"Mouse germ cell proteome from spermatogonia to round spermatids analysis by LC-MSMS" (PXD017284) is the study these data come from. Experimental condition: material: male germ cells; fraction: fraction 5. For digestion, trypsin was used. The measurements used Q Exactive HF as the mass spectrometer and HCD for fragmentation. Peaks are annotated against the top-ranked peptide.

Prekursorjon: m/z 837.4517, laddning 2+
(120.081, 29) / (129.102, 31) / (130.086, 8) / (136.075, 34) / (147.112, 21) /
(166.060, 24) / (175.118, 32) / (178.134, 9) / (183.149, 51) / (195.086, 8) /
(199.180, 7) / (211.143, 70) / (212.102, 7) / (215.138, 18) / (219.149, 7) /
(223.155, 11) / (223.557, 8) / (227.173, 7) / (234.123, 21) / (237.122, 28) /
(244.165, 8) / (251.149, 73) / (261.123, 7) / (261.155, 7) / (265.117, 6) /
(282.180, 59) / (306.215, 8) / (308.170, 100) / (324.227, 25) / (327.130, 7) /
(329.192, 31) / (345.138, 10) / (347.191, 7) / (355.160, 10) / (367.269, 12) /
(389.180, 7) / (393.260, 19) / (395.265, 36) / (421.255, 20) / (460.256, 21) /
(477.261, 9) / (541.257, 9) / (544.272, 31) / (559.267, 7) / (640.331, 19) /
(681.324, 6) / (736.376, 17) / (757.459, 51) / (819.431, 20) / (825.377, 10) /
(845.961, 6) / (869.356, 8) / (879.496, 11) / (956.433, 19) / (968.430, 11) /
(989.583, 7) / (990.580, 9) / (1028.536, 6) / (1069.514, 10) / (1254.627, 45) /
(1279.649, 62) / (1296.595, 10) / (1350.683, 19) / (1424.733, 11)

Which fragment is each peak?
147.112 y1+; 261.155 y2+; 544.272 y5+; 681.324 y6+; 825.377 y8+; 956.433 y9+; 1069.514 y10+; 1279.649 y12+; 640.331 y12++; 1350.683 y13+; 211.143 b2+; 324.227 b3+; 395.265 b4+; 129.102 y1-H2O+; 130.086 y1-NH3+; 306.215 b3-H2O+; 183.149 a2+; 367.269 a4+; 282.180 internal-PIA

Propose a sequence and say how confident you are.
#1 LPIAPLIMGSHPADNK (near certain, 99%)

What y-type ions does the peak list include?
y1, y2, y5, y6, y8, y9, y10, y12 and y13.